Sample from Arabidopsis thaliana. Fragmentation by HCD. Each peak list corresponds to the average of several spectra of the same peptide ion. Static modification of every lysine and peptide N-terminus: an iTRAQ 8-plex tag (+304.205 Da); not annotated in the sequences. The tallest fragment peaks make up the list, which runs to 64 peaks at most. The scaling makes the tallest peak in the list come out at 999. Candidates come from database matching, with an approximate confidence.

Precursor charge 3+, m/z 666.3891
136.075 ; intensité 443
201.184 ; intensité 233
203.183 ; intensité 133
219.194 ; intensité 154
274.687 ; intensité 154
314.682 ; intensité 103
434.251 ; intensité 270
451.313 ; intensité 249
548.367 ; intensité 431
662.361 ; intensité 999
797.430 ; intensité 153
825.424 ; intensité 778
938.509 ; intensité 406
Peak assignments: 451.313: y1 | 548.367: y2 | 274.687: y2^2 | 434.251: b1 | 662.361: b3 | 825.424: b4 | 938.509: b5 | 797.430: a4 | 136.075: imm. Y
Call: ELDYLVGAVANPK (99%)
Mods: only the fixed ones
Monoisotopic mass: 1996.1455 Da
Matched intensity: 86%
From protein: Phosphoglycerate kinase 3, cytosolic (PGK3, Q9SAJ4)
Residues: 179-191
Taxon: Arabidopsis thaliana
Order not shown by the fragments: L2-D3, V6-N11